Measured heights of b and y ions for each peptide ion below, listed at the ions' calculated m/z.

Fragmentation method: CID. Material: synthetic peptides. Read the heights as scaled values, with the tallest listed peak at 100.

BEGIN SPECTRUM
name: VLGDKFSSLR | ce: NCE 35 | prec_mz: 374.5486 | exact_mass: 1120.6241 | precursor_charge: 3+
- 213.160 ... 100.00 "b_2"
- 511.785 ... 99.27 "y_9^2+"
- 462.267 ... 10.28 "y_4"
- 609.336 ... 7.69 "y_5"
- 305.171 ... 5.30 "y_5^2+"
- 426.732 ... 3.08 "y_7^2+"
- 175.119 ... 2.23 "y_1"
- 330.689 ... 1.58 "b_6^2+"
- 288.203 ... 1.31 "y_2"
- 231.637 ... 1.09 "y_4^2+"
- 385.208 ... 1.00 "b_4"
- 270.181 ... 0.81 "b_3"
- 660.372 ... 0.63 "b_6"
- 188.121 ... 0.37 "y_3^2+"
- 257.155 ... 0.33 "b_5^2+"
- 417.721 ... 0.28 "b_8^2+"
- 369.219 ... 0.24 "y_6^2+"
- 737.430 ... 0.19 "y_6"
- 747.404 ... 0.16 "b_7"
- 474.263 ... 0.12 "b_9^2+"
- 834.436 ... 0.08 "b_8"
- 375.235 ... 0.06 "y_3"
- 144.605 ... 0.02 "y_2^2+"
END SPECTRUM

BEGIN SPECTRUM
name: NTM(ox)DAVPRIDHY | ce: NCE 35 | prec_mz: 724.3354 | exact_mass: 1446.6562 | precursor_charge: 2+
- 800.405 ... 100.00 "y_6"
- 633.798 ... 43.51 "b_11^2+"
- 616.790 ... 17.59 "y_10^2+"
- 970.510 ... 15.55 "y_8"
- 899.473 ... 14.10 "y_7"
- 1129.531 ... 13.49 "b_10"
- 648.266 ... 12.19 "b_6"
- 549.197 ... 10.58 "b_5"
- 667.314 ... 10.46 "y_11^2+"
- 1085.537 ... 9.31 "y_9"
- 543.272 ... 7.84 "y_9^2+"
- 319.140 ... 7.59 "y_2"
- 1014.504 ... 4.75 "b_9"
- 478.160 ... 4.70 "b_4"
- 703.352 ... 4.13 "y_5"
- 485.759 ... 2.97 "y_8^2+"
- 434.167 ... 2.96 "y_3"
- 901.420 ... 2.63 "b_8"
- 547.251 ... 2.59 "y_4"
- 1232.573 ... 2.31 "y_10"
- 363.133 ... 1.55 "b_3"
- 216.098 ... 1.39 "b_2"
- 1266.590 ... 1.04 "b_11"
- 745.319 ... 0.82 "b_7"
- 565.269 ... 0.79 "b_10^2+"
- 450.240 ... 0.72 "y_7^2+"
- 451.213 ... 0.37 "b_8^2+"
- 1333.620 ... 0.14 "y_11"
END SPECTRUM

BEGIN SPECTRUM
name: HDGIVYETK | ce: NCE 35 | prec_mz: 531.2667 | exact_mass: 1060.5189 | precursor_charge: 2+
- 522.267 ... 100.00 "b_5"
- 814.373 ... 99.22 "b_7"
- 809.440 ... 93.99 "y_7"
- 924.467 ... 62.79 "y_8"
- 248.160 ... 51.71 "y_2"
- 253.093 ... 48.56 "b_2"
- 639.335 ... 29.27 "y_5"
- 423.199 ... 22.25 "b_4"
- 915.421 ... 14.93 "b_8"
- 685.330 ... 12.21 "b_6"
- 540.266 ... 11.48 "y_4"
- 752.419 ... 6.71 "y_6"
- 377.203 ... 5.19 "y_3"
- 310.115 ... 4.12 "b_3"
- 212.103 ... 1.73 "b_4^2+"
- 458.214 ... 1.70 "b_8^2+"
- 405.224 ... 1.67 "y_7^2+"
- 407.690 ... 1.09 "b_7^2+"
- 343.169 ... 0.86 "b_6^2+"
- 462.737 ... 0.11 "y_8^2+"
- 261.637 ... 0.05 "b_5^2+"
- 270.637 ... 0.02 "y_4^2+"
END SPECTRUM